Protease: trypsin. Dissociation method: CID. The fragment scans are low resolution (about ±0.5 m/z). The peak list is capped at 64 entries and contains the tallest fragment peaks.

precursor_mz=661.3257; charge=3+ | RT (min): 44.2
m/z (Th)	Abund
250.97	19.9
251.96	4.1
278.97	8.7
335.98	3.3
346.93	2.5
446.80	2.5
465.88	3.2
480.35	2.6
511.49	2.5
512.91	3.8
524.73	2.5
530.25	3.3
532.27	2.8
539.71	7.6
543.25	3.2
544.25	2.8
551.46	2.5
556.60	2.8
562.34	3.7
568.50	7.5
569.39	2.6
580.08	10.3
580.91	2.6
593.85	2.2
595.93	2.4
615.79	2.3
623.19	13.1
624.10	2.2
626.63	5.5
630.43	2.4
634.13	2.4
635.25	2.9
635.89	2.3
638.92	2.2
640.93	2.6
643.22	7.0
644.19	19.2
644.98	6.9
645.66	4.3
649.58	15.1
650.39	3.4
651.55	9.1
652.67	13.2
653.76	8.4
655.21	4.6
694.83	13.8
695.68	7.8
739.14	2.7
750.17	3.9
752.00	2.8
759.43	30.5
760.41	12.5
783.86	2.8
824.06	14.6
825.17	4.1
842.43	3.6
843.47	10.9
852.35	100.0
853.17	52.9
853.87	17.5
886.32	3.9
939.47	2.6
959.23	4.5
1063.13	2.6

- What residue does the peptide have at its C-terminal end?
  Lysine, symbol K.

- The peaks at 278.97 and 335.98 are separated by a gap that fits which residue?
  The difference is 57.01, which corresponds to glycine (G), residue mass 57.02.

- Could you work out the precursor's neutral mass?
  By the relation M = (m/z − 1.00728) × 3, M is 1980.955 Da.

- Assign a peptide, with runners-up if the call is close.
  * DYGEETEGLHVVQQHIK: firm, 99%

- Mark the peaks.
  852.35 y15++; 759.43 y13++; 250.97 a2; 644.19 y11++; 824.06 y14++ or b7; 694.83 y12++; 623.19 y16+++; 843.47 y15-H2O++; 580.08 y10++; 278.97 b2; 335.98 b3; 551.46 y9++; 615.79 b11++